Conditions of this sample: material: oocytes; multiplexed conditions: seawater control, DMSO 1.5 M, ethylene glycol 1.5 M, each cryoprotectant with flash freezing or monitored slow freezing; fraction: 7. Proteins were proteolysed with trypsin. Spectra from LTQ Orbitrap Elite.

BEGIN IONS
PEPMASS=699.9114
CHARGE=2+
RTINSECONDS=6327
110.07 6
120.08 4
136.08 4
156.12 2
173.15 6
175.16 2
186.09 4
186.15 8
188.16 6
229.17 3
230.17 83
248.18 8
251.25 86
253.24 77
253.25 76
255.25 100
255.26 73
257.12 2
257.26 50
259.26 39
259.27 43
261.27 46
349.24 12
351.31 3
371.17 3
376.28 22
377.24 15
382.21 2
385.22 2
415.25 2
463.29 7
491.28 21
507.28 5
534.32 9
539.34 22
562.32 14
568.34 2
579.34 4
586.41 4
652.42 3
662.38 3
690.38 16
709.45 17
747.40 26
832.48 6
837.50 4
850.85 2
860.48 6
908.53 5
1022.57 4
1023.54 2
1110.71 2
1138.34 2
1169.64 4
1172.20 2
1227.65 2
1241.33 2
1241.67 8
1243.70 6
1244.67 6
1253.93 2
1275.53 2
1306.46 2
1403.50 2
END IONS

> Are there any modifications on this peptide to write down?
The answer is yes: a TMT 6/10/11-plex tag on the N-terminus and a TMT 6/10/11-plex tag on K8.

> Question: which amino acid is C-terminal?
The residue is lysine (K).

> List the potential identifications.
[+229.1629]-FNAQGIYK[+229.1629]
Probability: 99%

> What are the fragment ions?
[(376.28, "y1 +K[+229.1629]"), (539.34, "y2 +Y"), (652.42, "y3 +I"), (709.45, "y4 +G"), (837.50, "y5 +Q"), (1022.57, "y7 +NA"), (377.24, "b1 +[+229.1629]-F"), (491.28, "b2 +N"), (562.32, "b3 +A"), (690.38, "b4 +Q"), (747.40, "b5 +G"), (860.48, "b6 +I"), (1023.54, "b7 +Y"), (349.24, "a1"), (463.29, "a2"), (534.32, "a3"), (662.38, "a4"), (257.12, "int AQG"), (371.17, "int NAQG"), (120.08, "F immonium"), (136.08, "Y immonium"), (230.17, "tag ion")]

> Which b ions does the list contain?
b1, b2, b3, b4, b5, b6 and b7.

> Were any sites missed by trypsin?
No missed cleavages.